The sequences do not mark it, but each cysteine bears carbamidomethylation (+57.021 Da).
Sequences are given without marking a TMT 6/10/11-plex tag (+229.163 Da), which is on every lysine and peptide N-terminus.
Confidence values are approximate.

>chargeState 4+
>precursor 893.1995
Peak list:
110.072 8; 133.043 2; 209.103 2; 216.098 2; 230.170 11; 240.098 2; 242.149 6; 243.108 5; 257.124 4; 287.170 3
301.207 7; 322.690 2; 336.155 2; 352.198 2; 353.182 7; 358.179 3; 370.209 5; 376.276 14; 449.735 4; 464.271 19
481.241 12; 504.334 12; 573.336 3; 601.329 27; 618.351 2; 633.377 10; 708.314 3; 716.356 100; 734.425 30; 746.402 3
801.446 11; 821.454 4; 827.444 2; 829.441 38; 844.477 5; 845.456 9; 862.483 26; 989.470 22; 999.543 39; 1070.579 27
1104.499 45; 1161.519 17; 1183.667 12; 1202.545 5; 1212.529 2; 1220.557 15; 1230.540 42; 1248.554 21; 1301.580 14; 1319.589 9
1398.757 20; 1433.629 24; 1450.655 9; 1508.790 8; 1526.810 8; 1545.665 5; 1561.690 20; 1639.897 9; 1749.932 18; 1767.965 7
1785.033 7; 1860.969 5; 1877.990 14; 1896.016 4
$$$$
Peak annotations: 376.28: y1 +K, 504.33: y2 +Q, 633.38: y3 +E, 734.43: y4 +T, 862.48: y5 +Q, 999.54: y6 +H, 1070.58: y7 +A, 1183.67: y8 +L, 1398.76: y10 +SQ, 1526.81: y11 +Q, 1639.90: y12 +L, 1767.97: y13 +Q, 1896.02: y14 +Q, 301.21: b1 +A, 464.27: b2 +Y, 601.33: b3 +H, 716.36: b4 +D, 829.44: b5 +L, 989.47: b6 +C, 1104.50: b7 +D, 1161.52: b8 +G, 1248.55: b9 +S, 1319.59: b10 +A, 1433.63: b11 +N, 1561.69: b12 +Q, 844.48: y5-H2O, 845.46: y5-NH3, 1508.79: y11-H2O, 1749.93: y13-H2O, 1877.99: y14-H2O, 1230.54: b9-H2O, 1301.58: b10-H2O, 708.31: b11-H2O²⁺, 573.34: a3, 801.45: a5, 1220.56: a9, 209.10: AH internal, 216.10: QS internal, 242.15: QL internal, 243.11: NQ internal, 257.12: QQ internal, 370.21: QLQ internal, 110.07: immonium H, 133.04: immonium C(cam), 230.17: whole tag
Best match: AYHDLCDGSANQLQQLQSQLAHQTEQK
Confidence: very strong, 99%
Modifications: only the fixed ones | Calculated mass: 3568.7734 Da | Mass error: -1.3 ppm | Share of listed intensity explained: 90% | Bonds covered: 25 of 26 | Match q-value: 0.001 | Precursor neutral mass: 3568.769 Da | Order not fixed by the main ion series: S18-Q19

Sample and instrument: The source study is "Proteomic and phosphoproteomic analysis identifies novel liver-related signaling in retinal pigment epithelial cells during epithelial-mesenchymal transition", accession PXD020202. The sample material stems from Homo sapiens. The study examines early signaling and protein abundance changes during epithelial-mesenchymal transition of human induced pluripotent stem cell-derived retinal pigment epithelium monolayers. EMT was induced by enzymatic dissociation or by co-treatment with TGF-beta and TNF-alpha, and the proteome and phosphoproteome were measured at 1 hour and 12 hours. Ten samples were multiplexed with TMT 10-plex. Experimental condition: strain: hiPSC-derived retinal pigment epithelium (from IMR-90 fibroblast iPSCs); material: cells. The proteins underwent trypsin digestion. Instrument used: Q Exactive. The peak lists were processed by MaxQuant, which moves fragments of known charge to their 1+ m/z.